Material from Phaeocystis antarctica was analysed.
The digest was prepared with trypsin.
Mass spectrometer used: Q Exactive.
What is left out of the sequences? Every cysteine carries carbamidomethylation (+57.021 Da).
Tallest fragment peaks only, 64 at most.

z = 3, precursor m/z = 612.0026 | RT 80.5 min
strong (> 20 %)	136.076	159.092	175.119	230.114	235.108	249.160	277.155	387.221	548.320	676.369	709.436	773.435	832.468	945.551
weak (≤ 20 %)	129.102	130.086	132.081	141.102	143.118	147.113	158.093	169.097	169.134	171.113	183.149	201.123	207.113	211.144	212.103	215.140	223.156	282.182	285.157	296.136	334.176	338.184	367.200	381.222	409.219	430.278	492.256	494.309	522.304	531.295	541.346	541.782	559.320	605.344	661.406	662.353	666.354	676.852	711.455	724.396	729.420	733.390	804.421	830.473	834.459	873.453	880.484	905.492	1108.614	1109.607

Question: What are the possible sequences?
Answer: YAVASGLAASAVPALVM[+15.9949]AR
Assignment confidence: 99%
Competing matches: none close

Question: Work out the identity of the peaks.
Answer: 175.119 -> y1 | 492.256 -> y4 | 605.344 -> y5 | 773.435 -> y7 | 387.221 -> y7++ | 235.108 -> b2 | 334.176 -> b3 | 662.353 -> b7 | 733.390 -> b8 | 804.421 -> b9 | 158.093 -> y1-NH3 | 541.346 -> y5-CH4SO | 709.436 -> y7-CH4SO | 873.453 -> b10-H2O | 207.113 -> a2 | 212.103 -> internal-AAS-H2O | 230.114 -> internal-AAS | 282.182 -> internal-PAL | 136.076 -> imm(Y)

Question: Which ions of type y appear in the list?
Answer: y1, y4, y5 and y7.

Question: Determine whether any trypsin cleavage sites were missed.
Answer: None present.